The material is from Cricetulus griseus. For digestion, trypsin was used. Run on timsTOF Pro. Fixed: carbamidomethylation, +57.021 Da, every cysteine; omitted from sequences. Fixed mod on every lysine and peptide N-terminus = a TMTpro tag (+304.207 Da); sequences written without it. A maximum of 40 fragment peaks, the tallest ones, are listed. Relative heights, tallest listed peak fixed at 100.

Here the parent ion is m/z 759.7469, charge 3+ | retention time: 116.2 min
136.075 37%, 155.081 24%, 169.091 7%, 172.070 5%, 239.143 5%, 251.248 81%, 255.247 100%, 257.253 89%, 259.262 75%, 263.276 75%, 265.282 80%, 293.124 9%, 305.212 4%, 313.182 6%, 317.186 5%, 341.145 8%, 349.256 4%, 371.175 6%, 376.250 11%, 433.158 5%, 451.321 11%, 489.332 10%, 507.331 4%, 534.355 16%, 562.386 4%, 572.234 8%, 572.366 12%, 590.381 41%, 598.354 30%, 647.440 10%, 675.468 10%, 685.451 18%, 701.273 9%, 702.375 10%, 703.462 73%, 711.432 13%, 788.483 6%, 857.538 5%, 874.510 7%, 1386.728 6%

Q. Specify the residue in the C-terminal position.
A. Lysine (K)

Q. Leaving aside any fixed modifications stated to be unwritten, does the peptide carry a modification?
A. Yes, this peptide carries oxidation on M14.

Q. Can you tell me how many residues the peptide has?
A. The peptide has 15 residues.

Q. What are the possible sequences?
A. ALTLPGSSENEYIM(+15.99)K
Probability correct: 0.99
Alternative assignments: none

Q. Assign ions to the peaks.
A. 703.462 -> b4 | 590.381 -> b3 | 136.075 -> immonium Y | 598.354 -> y2 | 685.451 -> b4-18 | 534.355 -> y2-64 | 711.432 -> y3 | 572.366 -> b3-18 | 451.321 -> y1 | 376.250 -> b1 | 675.468 -> a4 | 647.440 -> y3-64 | 489.332 -> b2 | 874.510 -> y4 | 1386.728 -> b11-17 | 857.538 -> b6 | 562.386 -> a3 | 305.212 -> whole tag

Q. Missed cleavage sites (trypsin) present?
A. It has none.